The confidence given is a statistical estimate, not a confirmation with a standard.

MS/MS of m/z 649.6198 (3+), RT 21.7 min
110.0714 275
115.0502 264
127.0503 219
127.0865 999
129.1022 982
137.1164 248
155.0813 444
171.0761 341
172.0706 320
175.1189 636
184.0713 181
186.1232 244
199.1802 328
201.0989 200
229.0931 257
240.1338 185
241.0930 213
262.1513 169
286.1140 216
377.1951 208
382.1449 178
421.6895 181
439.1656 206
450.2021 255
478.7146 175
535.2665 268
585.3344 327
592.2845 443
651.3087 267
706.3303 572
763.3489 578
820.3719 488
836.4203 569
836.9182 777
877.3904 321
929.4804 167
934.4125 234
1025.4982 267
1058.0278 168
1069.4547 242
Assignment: ISGAGGGGGGGGGGGGGGGGGGGGTAMR (probable)
PTMs: none
Chemical formula: C72H119N31O31S
Explained intensity: 33%
Protein: Calpain small subunit 1 (CAPNS1, P04632)
Order taken from the database: I1-G16, G24-T25, A26-M27
Annotation:
ion	m/z
int GGG	172.0706
y1	175.1189
int GGGG	229.0931
b3-H2O	240.1338
y3	377.1951
y5	535.2665
y6	592.2845
y8	706.3303
y9	763.3489
y10	820.3719
y11	877.3904
y12	934.4125

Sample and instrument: The specimen is from Homo sapiens. The sample: material: breast tumour tissue (FFPE) spiked with super-SILAC mix. Dissociation method: HCD.